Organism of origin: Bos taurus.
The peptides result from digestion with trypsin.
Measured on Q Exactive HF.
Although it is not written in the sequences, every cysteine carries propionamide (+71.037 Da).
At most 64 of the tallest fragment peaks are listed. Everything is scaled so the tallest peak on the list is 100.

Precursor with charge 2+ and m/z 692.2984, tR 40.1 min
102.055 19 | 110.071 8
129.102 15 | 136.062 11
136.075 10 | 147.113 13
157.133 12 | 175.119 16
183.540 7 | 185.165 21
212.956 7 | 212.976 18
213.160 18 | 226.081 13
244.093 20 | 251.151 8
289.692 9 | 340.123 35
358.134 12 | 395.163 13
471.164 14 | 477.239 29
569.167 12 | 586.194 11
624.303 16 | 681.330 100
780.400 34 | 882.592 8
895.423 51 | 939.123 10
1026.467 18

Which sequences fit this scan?
ENNMDVGFGSGTR 0.99

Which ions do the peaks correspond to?
175.119	y1
477.239	y5
624.303	y6
681.330	y7
780.400	y8
895.423	y9
1026.467	y10
244.093	b2
358.134	b3
226.081	b2-H2O
340.123	b3-H2O
471.164	b4-H2O
586.194	b5-H2O
102.055	a1

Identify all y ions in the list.
y1, y5, y6, y7, y8, y9 and y10.